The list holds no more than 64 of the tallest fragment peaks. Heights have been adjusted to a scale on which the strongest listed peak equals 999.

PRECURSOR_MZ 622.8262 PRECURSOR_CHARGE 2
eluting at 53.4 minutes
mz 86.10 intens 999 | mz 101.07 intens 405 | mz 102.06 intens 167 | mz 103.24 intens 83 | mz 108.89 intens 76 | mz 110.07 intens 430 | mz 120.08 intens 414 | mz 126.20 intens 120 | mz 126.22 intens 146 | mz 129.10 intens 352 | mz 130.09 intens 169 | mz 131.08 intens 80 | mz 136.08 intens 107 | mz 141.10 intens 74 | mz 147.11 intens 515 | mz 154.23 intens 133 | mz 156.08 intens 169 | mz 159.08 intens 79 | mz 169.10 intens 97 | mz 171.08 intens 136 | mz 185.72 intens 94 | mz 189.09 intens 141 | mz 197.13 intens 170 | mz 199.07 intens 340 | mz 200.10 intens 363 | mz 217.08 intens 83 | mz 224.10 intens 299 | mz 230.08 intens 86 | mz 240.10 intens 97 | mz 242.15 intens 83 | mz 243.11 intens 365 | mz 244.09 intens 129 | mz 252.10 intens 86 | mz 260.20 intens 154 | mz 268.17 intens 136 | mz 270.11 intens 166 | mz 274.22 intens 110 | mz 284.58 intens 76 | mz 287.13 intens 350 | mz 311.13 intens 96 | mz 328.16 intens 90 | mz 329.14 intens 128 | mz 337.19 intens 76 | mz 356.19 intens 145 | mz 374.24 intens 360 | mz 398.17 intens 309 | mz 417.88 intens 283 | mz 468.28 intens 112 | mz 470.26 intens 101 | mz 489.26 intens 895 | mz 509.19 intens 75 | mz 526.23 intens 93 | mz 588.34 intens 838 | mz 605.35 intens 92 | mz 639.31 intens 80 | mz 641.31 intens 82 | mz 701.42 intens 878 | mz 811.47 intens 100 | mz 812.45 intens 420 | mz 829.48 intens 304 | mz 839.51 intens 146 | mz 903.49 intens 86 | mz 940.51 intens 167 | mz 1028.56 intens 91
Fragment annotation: 86.10 imm. L/I, 101.07 imm. Q, 102.06 a1, 129.10 y1-H2O, 130.09 y1-NH3, 131.08 internal SA-CO, 147.11 y1, 159.08 internal SA, 189.09 a2, 199.07 b2-H2O, 200.10 internal AQ, 217.08 b2, 230.08 internal DN, 242.15 internal QL, 260.20 y2, 270.11 b3-H2O, 287.13 internal SAQ, 329.14 internal VDN, 374.24 y3, 398.17 b4-H2O, 470.26 y8-H2O^2+, 489.26 y4, 526.23 b5-H2O, 588.34 y5, 639.31 b6-H2O, 701.42 y6, 811.47 y7-H2O, 812.45 y7-NH3, 829.48 y7, 940.51 y8-NH3
Candidate sequences:
1) ESAQQLVDNLK (high, 99%)
Molecular formula: C52H89N15O20 | Theoretical neutral mass: 1243.6408 Da | Error: -2.4 ppm | Matched intensity: 65% | Bonds covered: 8 of 10 | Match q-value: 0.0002 | From protein: Mushroom body defect, isoform H (mud, Q8IR55) | Precursor neutral mass: 1243.638 Da

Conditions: The biological source of the sample is Drosophila melanogaster. The sample: material: flight muscle. The protein sample was treated with trypsin for digestion. The mass spectrometer used was Q Exactive HF, with HCD as the fragmentation method.